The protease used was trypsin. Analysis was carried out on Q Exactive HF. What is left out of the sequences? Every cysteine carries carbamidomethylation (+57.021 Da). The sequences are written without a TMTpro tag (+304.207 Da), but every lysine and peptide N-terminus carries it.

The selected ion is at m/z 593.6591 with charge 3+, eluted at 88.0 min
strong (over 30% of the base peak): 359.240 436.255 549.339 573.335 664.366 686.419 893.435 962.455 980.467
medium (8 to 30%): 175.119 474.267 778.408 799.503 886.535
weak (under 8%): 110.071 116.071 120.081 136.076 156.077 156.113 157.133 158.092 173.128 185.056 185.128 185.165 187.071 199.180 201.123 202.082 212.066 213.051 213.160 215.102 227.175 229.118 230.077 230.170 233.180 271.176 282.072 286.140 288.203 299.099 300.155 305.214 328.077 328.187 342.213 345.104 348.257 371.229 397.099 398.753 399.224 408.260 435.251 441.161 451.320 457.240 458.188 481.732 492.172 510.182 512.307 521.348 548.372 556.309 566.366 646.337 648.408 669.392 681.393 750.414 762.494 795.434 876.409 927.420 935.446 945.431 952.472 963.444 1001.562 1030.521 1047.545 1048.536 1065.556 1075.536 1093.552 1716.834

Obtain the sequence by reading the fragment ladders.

The uncharged mass of the precursor at m/z 593.6591 (3+) is 1777.955 Da.

The y ions, taken from the C-terminus, build up from water plus a proton (19.018):
y1 175.119: +156.101 = R
y2 288.203: +113.084 = L/I
y3 359.240: +71.037 = A
y4 474.267: +115.027 = D
y5 573.335: +99.068 = V
y6 686.419: +113.084 = L/I
y7 799.503: +113.084 = L/I
y8 886.535: +87.032 = S
y9 1001.562: +115.027 = D
Spacing between the final y ion and MH+: 777.40 = a gap of unknown composition

b-ion series, N-terminus onward, starting at 1.007 (a proton):
b1 436.255: +435.248 = M with the terminal +304.21
b2 549.339: +113.084 = L/I
b3 664.366: +115.027 = D
b4 778.408: +114.042 = N
b5 893.435: +115.027 = D
b6 980.467: +87.032 = S
b7 1093.552: +113.085 = L/I

Calculated mass 1777.957 Da; matched peptide MLDNDSILVDAIR. The ladders do not distinguish L from I.

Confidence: firm, 99%
What each peak is: 157.133 -> int. AI-CO | 158.092 -> y1-NH3 | 173.128 -> int. SI-CO | 175.119 -> y1 | 185.128 -> int. AI | 185.165 -> int. LV-CO | 187.071 -> int. DA | 199.180 -> int. IL-CO | 201.123 -> int. SI | 202.082 -> int. DN-CO | 213.160 -> int. LV | 215.102 -> int. VD | 227.175 -> int. IL | 229.118 -> int. LD | 230.077 -> int. DN | 271.176 -> y2-NH3 | 286.140 -> int. VDA | 288.203 -> y2 | 300.155 -> int. DAI | 305.214 -> intact tag | 328.187 -> int. LVD | 342.213 -> y3-NH3 | 345.104 -> int. DND | 359.240 -> y3 | 399.224 -> int. LVDA | 408.260 -> a1 | 436.255 -> b1 | 457.240 -> y4-NH3 | 458.188 -> int. LDND | 474.267 -> y4 | 521.348 -> a2 | 549.339 -> b2 | 556.309 -> y5-NH3 | 573.335 -> y5 | 664.366 -> b3 | 669.392 -> y6-NH3 | 686.419 -> y6 | 750.414 -> a4 | 778.408 -> b4 | 799.503 -> y7 | 876.409 -> b5-NH3 | 886.535 -> y8 | 893.435 -> b5 | 952.472 -> a6 | 962.455 -> b6-H2O | 963.444 -> b6-NH3 | 980.467 -> b6 | 1001.562 -> y9 | 1065.556 -> a7 | 1075.536 -> b7-H2O | 1093.552 -> b7